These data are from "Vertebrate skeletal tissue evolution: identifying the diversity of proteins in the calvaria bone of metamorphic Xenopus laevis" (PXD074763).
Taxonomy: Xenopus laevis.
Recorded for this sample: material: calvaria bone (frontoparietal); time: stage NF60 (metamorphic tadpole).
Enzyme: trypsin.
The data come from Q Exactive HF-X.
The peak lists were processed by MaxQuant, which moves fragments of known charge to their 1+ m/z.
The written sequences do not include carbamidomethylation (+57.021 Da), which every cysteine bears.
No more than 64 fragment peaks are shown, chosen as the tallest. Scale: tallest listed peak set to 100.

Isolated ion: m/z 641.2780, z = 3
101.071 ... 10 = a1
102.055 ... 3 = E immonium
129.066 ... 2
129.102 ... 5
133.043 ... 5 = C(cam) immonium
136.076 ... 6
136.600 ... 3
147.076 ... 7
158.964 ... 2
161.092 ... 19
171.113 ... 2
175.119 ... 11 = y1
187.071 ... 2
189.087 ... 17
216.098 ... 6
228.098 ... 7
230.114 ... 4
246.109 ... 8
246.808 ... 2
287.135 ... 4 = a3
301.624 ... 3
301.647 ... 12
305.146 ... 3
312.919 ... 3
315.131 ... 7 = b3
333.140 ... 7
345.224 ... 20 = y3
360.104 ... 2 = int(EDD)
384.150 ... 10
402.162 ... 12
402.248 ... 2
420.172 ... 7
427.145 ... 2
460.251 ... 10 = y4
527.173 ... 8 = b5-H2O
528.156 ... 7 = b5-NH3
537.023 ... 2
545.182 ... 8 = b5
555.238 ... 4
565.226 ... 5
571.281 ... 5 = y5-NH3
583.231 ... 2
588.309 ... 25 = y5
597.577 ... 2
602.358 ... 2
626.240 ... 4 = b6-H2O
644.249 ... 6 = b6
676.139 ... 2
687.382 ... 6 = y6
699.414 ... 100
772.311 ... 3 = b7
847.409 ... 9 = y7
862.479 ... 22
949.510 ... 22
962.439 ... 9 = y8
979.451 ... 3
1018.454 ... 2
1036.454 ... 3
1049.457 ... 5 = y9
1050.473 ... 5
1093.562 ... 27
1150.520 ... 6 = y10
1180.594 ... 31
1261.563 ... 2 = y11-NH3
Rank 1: QGEDDVQTSDCVQDGIR, probability 99%
Elemental formula: C74H120N24O34S; Theoretical neutral mass: 1920.8119 Da; Precursor mass error: +0.1 ppm; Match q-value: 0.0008; From protein: Collagen alpha-1(II) chain (col1a1.L, A0A1L8ESC0); Position in protein: 23-39; Organism: Xenopus laevis; Neutral mass: 1920.812 Da; Order not shown by the fragments: Q1-E3, G15-I16